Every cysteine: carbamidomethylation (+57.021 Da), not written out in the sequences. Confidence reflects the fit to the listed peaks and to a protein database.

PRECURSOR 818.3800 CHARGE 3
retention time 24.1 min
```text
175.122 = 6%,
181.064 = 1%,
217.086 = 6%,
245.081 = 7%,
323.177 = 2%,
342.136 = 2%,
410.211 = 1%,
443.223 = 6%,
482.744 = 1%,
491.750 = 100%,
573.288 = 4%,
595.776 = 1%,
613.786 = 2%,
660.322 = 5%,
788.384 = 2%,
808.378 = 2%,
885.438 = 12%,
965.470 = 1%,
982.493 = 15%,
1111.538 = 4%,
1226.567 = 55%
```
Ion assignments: 175.12 [y1], 573.29 [y4], 660.32 [y5], 788.38 [y6], 885.44 [y7], 443.22 [y7 2+], 982.49 [y8], 491.75 [y8 2+], 1111.54 [y9], 1226.57 [y10], 613.79 [y10 2+], 965.47 [y8-NH3], 482.74 [y8-H2O 2+], 217.09 [int DE-CO], 245.08 [int DE], 323.18 [int PPQ], 342.14 [int DEP], 410.21 [int PPQS]
Leading candidate: GSQARHFWQQDEPPQSPWDR with an M+1 precursor
Estimated confidence: fair
Observed mass: 2452.118 Da (M+1 peak)

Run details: Taxonomy: Homo sapiens. Sample conditions: material: blood plasma; clinical group: obesity; extract: undepleted plasma digest. The spectra were recorded with HCD fragmentation.